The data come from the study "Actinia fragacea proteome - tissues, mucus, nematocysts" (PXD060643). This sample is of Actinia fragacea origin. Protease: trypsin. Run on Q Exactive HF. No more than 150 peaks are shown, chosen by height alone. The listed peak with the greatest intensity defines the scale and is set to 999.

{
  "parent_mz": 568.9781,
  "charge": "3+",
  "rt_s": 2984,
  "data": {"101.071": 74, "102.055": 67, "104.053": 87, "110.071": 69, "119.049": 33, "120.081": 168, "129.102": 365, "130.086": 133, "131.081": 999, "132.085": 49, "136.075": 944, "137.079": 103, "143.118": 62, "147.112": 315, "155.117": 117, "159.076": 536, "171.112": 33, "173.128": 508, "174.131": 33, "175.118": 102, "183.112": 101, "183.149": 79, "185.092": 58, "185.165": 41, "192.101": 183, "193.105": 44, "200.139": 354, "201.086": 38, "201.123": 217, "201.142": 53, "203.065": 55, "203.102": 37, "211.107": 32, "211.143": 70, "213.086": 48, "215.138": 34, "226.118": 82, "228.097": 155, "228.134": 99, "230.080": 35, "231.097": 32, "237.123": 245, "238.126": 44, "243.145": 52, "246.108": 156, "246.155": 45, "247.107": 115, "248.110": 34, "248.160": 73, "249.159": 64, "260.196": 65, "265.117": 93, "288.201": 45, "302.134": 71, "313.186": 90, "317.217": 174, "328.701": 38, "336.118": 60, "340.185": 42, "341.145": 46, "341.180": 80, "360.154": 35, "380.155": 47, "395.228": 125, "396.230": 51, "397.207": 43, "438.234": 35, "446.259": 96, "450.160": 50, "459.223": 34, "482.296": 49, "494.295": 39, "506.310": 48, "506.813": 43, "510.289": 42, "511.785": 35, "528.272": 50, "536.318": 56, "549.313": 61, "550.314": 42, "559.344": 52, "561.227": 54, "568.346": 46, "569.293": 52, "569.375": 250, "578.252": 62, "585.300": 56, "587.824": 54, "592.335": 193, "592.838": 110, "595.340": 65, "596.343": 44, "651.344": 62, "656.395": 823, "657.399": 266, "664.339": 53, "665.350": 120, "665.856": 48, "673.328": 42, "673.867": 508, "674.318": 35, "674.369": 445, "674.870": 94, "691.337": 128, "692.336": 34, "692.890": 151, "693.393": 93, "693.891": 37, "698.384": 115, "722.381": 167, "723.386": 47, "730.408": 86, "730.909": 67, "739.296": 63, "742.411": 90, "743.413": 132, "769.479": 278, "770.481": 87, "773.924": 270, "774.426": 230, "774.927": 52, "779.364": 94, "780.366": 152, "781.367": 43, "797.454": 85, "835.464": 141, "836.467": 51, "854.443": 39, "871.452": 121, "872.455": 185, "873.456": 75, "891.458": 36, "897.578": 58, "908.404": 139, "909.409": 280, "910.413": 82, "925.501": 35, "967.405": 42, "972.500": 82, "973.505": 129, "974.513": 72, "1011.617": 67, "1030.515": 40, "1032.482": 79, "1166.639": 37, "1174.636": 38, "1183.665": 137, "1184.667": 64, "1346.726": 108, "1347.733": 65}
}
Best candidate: SASIYGDNKLPLEGLK (confidence 0.99)
Elemental formula: C76H125N19O25; Calculated monoisotopic mass: 1703.9094 Da; Matched intensity: 57%; Backbone bonds with an ion: 13 of 15; Source protein: Ras GTPase-activating-like protein IQGAP1 isoform X1 (LOC116297454, A0A6P8IA18); Location: 1486-1501; Measured neutral mass: 1703.912 Da
Fragment annotation: imm(E) 102.055; y1-H2O 129.102; y1-NH3 130.086; a2 131.081; a2 13C 132.085; imm(Y) 136.075; imm(Y) 13C 137.079; GL-CO internal 143.118; y1 147.112; b2 159.076; GL internal 171.112; SI-CO internal 173.128; SI-CO internal 13C 174.131; SI-H2O internal 183.112; LP-CO internal 183.149; SI internal 201.123; LP internal 211.143; b3-H2O 228.097; NK internal 243.145; b3 246.108; y2 260.196; y3 317.217; y6²⁺ 328.701; YGD internal 336.118; PLE internal 340.185; b4-H2O 341.180; PLEG internal 397.207; y4 446.259; YGDN internal 450.160; y9²⁺ 506.310; y9²⁺ 13C 506.813; PLEGL internal 510.289; y5 559.344; y11²⁺ 592.335; y11²⁺ 13C 592.838; y6 656.395; y6 13C 657.399; y12-NH3²⁺ 665.350; y12-NH3²⁺ 13C 665.856; y12²⁺ 673.867; y12²⁺ 13C 674.369; y12²⁺ 13C2 674.870; y13²⁺ 730.408; y13²⁺ 13C 730.909; y7 769.479; y7 13C 770.481; y14²⁺ 773.924; y14²⁺ 13C 774.426; y14²⁺ 13C2 774.927; y8 897.578; y9 1011.617; y11-NH3 1166.639; y11 1183.665; y11 13C 1184.667; y12 1346.726; y12 13C 1347.733